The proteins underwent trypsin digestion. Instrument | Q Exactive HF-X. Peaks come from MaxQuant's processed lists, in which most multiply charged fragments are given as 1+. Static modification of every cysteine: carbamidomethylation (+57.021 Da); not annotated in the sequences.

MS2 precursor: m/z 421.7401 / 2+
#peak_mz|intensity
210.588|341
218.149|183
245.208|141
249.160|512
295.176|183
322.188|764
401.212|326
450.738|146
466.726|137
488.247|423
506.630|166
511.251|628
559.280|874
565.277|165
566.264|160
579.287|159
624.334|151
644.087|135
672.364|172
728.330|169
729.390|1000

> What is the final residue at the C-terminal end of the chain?
The residue is arginine (R).

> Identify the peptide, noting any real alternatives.
IGIASPER
Certainty: 99%

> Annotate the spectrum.
401.21 y3 | 488.25 y4 | 559.28 y5 | 672.36 y6 | 729.39 y7

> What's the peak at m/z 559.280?
The ion y5 accounts for m/z 559.280: the last 5 residues (ASPER), charge 1+.

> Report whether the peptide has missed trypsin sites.
None.

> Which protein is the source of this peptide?
DNA-directed RNA polymerase subunit gamma (rpoC1, Q55085, Picosynechococcus sp.), residues 14 to 21.